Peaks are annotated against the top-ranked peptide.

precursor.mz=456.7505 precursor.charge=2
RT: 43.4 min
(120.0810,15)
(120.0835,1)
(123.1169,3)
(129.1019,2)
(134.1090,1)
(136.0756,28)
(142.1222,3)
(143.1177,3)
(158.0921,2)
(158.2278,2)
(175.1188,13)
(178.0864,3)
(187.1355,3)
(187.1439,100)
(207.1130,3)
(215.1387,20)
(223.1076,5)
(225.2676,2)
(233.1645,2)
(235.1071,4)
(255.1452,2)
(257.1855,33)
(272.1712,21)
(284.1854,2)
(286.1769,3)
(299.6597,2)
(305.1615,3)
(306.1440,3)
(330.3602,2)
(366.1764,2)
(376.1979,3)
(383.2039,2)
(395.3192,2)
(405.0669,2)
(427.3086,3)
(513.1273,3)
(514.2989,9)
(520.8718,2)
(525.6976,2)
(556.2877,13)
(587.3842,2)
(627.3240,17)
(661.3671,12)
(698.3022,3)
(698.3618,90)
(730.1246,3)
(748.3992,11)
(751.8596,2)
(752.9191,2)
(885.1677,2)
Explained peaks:
175.12  y1 +R
556.29  y4 +YAF
627.32  y5 +A
698.36  y6 +A
215.14  b2 +TI
286.18  b3 +A
158.09  y1-NH3
305.16  y2-NH3
376.20  y3-NH3
187.14  a2
207.11  int(AY-CO)
235.11  int(AY)
306.14  int(AAY)
120.08  imm F
136.08  imm Y
Putative peptide: TIAAYAFR
Confidence: 98%
Not ruled out: none found
PTMs: none
Elemental formula: C43H65N11O11
Calculated monoisotopic mass: 911.4865 Da
Precursor error: -0.1 ppm
Explained intensity: 67%
Bond coverage: 4 of 7
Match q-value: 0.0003
Taxon: Candidatus Thiodictyon
Neutral mass: 911.486 Da
Stretches of unproven order: T1-I2, Y5-F7

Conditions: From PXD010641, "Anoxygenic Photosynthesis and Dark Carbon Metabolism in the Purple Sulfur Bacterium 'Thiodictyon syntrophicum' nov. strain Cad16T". organism=Candidatus Thiodictyon syntrophicum str. Cad16. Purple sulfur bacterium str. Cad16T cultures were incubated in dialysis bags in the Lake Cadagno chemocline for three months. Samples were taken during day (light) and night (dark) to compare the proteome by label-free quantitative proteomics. Experimental condition: strain: Cad16T; genome: GCA_002813775.1; material: cells from in situ dialysis bag culture; medium: autotrophic Pfennig's medium II; setting: Lake Cadagno chemocline, in situ. The digesting enzyme was trypsin. The instrument was Q Exactive, and the fragmentation method was HCD.